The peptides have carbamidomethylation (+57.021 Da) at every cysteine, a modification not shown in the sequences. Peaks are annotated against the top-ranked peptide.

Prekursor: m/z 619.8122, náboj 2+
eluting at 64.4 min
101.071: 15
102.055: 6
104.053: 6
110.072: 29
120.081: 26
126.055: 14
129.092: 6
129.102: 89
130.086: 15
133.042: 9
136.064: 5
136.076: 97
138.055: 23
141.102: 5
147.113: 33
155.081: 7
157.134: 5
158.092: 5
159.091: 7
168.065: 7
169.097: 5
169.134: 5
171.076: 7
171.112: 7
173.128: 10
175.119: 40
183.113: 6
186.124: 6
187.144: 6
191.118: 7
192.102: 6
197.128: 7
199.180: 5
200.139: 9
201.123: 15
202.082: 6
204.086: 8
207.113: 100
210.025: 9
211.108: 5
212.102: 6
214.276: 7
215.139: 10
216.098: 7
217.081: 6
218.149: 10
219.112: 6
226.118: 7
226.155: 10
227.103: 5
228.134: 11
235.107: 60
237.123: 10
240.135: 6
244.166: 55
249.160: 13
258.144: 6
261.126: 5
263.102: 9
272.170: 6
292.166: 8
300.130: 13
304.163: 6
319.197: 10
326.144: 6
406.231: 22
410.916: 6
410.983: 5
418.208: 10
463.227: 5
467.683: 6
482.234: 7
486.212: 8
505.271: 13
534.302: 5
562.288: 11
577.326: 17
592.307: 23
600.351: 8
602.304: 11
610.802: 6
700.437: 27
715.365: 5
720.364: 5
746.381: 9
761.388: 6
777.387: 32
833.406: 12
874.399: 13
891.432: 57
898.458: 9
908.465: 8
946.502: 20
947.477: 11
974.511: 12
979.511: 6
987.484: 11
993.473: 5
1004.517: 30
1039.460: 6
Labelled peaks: Imm-Q 101.071, y1-H2O 129.102, y1-NH3 130.086, Imm-Y 136.076, y1 147.113, Imm-W 159.091, y2-H2O 200.139, y2-NH3 201.123, a2 207.113, y2 218.149, b2 235.107, internal-NGQ 300.130, y4 406.231, internal-NGQW 486.212, y5 592.307, prec-H2O++ 610.802, y6 720.364, y7 777.387, y8-NH3 874.399, y8 891.432, y9-NH3 987.484, y9 1004.517
Top hit: AYINGQWTSAK (confidence 99%)
Mods: none; Monoisotopic mass: 1237.6091 Da; Precursor mass error: +0.6 ppm; Bond coverage: 8 of 10; Protein: Succinate-semialdehyde dehydrogenase, mitochondrial (DPMN_108850, A0A9D4QLL3); Position in protein: 104-114; Order taken from the database: A1-Y2, T8-S9

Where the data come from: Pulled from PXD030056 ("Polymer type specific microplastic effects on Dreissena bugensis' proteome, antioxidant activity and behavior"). Sampled organism(s): Dreissena rostriformis bugensis. The sample: material: digestive gland. Proteins were cut into peptides with trypsin. Spectra were acquired on Q Exactive HF-X.